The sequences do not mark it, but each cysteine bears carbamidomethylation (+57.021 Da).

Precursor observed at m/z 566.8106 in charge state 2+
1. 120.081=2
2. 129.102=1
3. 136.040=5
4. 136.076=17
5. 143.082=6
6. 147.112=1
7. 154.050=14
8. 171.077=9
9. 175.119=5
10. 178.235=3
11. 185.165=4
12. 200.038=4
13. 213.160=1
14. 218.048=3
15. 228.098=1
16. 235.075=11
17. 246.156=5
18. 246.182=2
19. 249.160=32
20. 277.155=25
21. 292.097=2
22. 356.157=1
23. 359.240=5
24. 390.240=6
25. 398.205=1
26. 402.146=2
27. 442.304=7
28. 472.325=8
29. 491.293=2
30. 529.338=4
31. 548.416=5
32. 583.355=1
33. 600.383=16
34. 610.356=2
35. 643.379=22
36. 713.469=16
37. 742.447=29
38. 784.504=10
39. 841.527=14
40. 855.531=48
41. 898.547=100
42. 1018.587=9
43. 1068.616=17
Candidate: SM[Oxidation]GGALQLLAR [very strong]
Theoretical neutral mass: 1131.6070 Da; Precursor mass error: -0.3 ppm; Matched intensity: 43%; Backbone bonds with an ion: 9 of 10; Taxon: Trichoplusia ni; Measured neutral mass: 1131.607 Da
Annotated peaks:
175.119	y1 +R
246.156	y2 +A
359.240	y3 +L
472.325	y4 +L
600.383	y5 +Q
713.469	y6 +L
784.504	y7 +A
841.527	y8 +G
898.547	y9 +G
235.075	b2 +SM[Oxidation]
292.097	b3 +G
583.355	y5-NH3
171.077	b2-CH4SO
228.098	b3-CH4SO
356.157	b5-CH4SO
402.146	b5-H2O

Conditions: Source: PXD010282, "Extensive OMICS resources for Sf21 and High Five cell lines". Organisms in this study: Spodoptera frugiperda and Trichoplusia ni. Sample conditions: strain: High Five; material: cells; extract: tryptic peptides, high pH reversed-phase prefractionated; method: MaxQuant Andromeda peak list, HCD FTMS. Proteins were cut into peptides with trypsin. Charge deconvolution was applied to those fragments whose charge was readable.